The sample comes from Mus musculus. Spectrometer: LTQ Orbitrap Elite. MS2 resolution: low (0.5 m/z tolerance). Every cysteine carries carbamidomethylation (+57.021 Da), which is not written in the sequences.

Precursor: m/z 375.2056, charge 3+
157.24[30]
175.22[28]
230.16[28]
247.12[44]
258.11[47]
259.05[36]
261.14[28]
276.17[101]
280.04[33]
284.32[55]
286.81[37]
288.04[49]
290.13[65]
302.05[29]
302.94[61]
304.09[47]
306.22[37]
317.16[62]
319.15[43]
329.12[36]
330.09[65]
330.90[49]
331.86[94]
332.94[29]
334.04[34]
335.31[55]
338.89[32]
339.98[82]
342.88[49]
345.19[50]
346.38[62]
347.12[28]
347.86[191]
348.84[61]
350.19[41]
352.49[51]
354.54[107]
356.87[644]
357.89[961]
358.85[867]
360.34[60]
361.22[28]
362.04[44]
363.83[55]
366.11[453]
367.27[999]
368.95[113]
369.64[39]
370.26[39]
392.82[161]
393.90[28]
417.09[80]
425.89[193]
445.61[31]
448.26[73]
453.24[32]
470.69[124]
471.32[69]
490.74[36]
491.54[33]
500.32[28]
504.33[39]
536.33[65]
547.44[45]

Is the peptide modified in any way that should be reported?
Yes. Reportable: phosphorylation on S4.

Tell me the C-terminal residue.
Arginine, symbol R.

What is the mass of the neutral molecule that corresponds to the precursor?
Neutral mass = 3 × (m/z − 1.00728) = 1122.595 Da.

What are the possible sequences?
LAVS[Phospho]WKALR, very likely, 90%

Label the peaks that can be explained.
y7(2+) at 470.69 | y1 at 175.22

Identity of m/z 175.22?
The peak at m/z 175.22 is assigned to y1, which represents the last residue (R), charge 1+.

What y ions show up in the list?
y1 and y7.